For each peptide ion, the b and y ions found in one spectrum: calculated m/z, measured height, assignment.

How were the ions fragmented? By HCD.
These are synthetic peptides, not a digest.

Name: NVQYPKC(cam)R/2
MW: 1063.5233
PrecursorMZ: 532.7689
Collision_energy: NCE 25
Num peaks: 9
175.1190 18 y1
214.1186 22 b2
342.1772 60 b3
426.2133 43 y6++
475.7475 27 y7++
505.2405 21 b4
560.2973 100 y4
723.3607 78 y5
851.4193 71 y6

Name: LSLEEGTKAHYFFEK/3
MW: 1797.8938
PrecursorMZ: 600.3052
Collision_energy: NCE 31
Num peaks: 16
147.1128 27 y1
201.1234 51 b2
276.1554 11 y2
423.2238 11 y3
533.7800 4 b10++
570.2922 8 y4
614.3115 23 y10++
615.3117 10 b11++
678.8328 42 y11++
733.3555 12 y5
743.3541 59 y12++
799.8961 80 y13++
843.4121 100 y14++
870.4145 6 y6
941.4516 13 y7
1227.6157 6 y10

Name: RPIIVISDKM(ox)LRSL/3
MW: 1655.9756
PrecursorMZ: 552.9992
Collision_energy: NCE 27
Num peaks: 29
132.1019 16 y1
219.1339 6 y2
290.2025 8 b5++
318.1809 3 y5++
346.7445 5 b6++
367.2452 8 b3
375.2350 13 y3
382.2284 56 y6++
390.2605 5 b7++
439.7419 17 y7++
483.2579 33 y8++
488.3191 26 y4
511.8215 6 b9++
539.7999 15 y9++
579.3977 100 b5
585.3392 6 b10++
589.3341 4 y10++
635.3545 50 y5
641.8812 4 b11++
692.4818 36 b6
750.9445 21 y13++
763.4478 13 b13++
763.4495 13 y6
779.5138 14 b7
878.4764 17 y7
894.5407 46 b8
965.5084 32 y8
1022.6357 13 b9
1078.5925 8 y9

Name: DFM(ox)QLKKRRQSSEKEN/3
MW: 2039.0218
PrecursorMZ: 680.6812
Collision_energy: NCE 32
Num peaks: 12
133.0608 69 y1
262.1034 11 y2
263.1026 10 b2
631.3340 44 y10++
674.3693 100 b10++
695.3815 8 y11++
751.9235 12 y12++
815.9528 23 y13++
825.9227 24 b13++
889.4705 17 y14++
889.9702 56 b14++
954.4915 34 b15++

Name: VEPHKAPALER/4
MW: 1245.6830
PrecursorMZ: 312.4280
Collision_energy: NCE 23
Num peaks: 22
175.1190 20 y1
209.1264 7 y3++
229.1183 24 b2
232.1186 2 b4++
253.8098 2 b7+++
277.4888 4 b8+++
293.1714 11 y5++
304.1616 100 y2
307.8470 4 y8+++
328.6899 1 y6++
331.6847 2 b6++
340.1979 23 y9+++
380.2110 5 b7++
383.2121 2 y10+++
392.7374 4 y7++
415.7296 19 b8++
417.2456 52 y3
461.2669 10 y8++
488.2827 13 y4
585.3355 7 y5
656.3726 2 y6
662.3621 3 b6

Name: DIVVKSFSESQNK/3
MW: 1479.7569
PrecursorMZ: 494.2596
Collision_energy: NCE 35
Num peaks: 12
147.1128 100 y1
229.1183 74 b2
261.1557 28 y2
476.2463 29 y4
527.7618 67 y9++
577.2960 17 y10++
605.2889 9 y5
626.8303 29 y11++
692.3210 29 y6
839.3893 29 y7
926.4214 81 y8
1054.5164 32 y9

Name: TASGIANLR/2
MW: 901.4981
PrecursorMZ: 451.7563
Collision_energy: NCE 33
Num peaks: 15
173.0921 36 b2
175.1190 9 y1
260.1241 3 b3
288.2030 3 y2
293.6872 2 y5++
317.1456 2 b4
322.1979 1 y6++
365.7140 1 y7++
402.2459 10 y3
430.2296 1 b5
473.2831 52 y4
586.3671 11 y5
643.3886 31 y6
730.4206 100 y7
801.4577 8 y8

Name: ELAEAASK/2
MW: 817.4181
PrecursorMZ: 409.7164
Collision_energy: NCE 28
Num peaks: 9
147.1128 57 y1
234.1448 31 y2
243.1339 17 b2
288.6530 14 y6++
305.1819 18 y3
376.2191 75 y4
505.2617 37 y5
576.2988 100 y6
689.3828 4 y7

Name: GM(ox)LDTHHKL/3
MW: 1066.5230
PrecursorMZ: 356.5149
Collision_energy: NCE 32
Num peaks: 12
132.1019 48 y1
199.1315 10 y3++
205.0641 42 b2
260.1969 65 y2
267.6610 34 y4++
318.1848 55 y5++
375.6983 73 y6++
397.2558 100 y3
432.2403 20 y7++
534.3147 24 y4
635.3624 30 y5
750.3893 58 y6

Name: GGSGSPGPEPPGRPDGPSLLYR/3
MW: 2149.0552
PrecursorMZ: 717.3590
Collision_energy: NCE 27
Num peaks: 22
115.0502 1 b2
175.1190 1 y1
202.0822 2 b3
259.1037 1 b4
346.1357 12 b5
443.1885 1 b6
500.2100 3 b7
567.2703 1 b13++
615.8331 1 y11++
664.3595 4 y12++
712.8859 51 y13++
726.3053 4 b9
777.4072 1 y14++
805.4567 7 y7
823.3581 1 b10
825.9335 18 y15++
854.4443 19 y16++
902.9706 100 y17++
946.4867 3 y18++
974.9974 3 y19++
1017.5364 2 y9
1018.5134 1 y20++

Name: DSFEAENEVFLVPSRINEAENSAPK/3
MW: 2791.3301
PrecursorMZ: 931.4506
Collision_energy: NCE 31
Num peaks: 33
147.1128 5 y1
203.0663 6 b2
244.1656 60 y2
315.2027 8 y3
350.1347 9 b3
402.2347 4 y4
479.1772 13 b4
516.2776 6 y5
550.2144 7 b5
658.3337 1 y12++
679.2570 5 b6
706.8600 100 y13++
716.3574 4 y7
756.3943 32 y14++
793.2999 1 b7
812.9363 23 y15++
845.4000 1 y8
886.4705 46 y16++
922.3425 7 b8
936.0047 31 y17++
959.4429 2 y9
1000.5260 15 y18++
1021.4109 2 b9
1057.5475 35 y19++
1122.0687 25 y20++
1157.5873 31 y21++
1222.1086 14 y22++
1281.5634 2 b11
1295.6428 2 y23++
1412.7129 11 y13
1511.7812 3 y14
1624.8654 1 y15
1771.9337 1 y16

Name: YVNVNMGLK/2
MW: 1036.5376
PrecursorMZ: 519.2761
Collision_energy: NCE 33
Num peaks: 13
147.1128 11 y1
260.1969 3 y2
263.1390 15 b2
317.2183 12 y3
331.1887 1 y6++
377.1819 6 b3
388.2102 1 y7++
448.2588 15 y4
562.3018 26 y5
661.3702 17 y6
775.4131 100 y7
874.4815 20 y8
891.4393 1 b8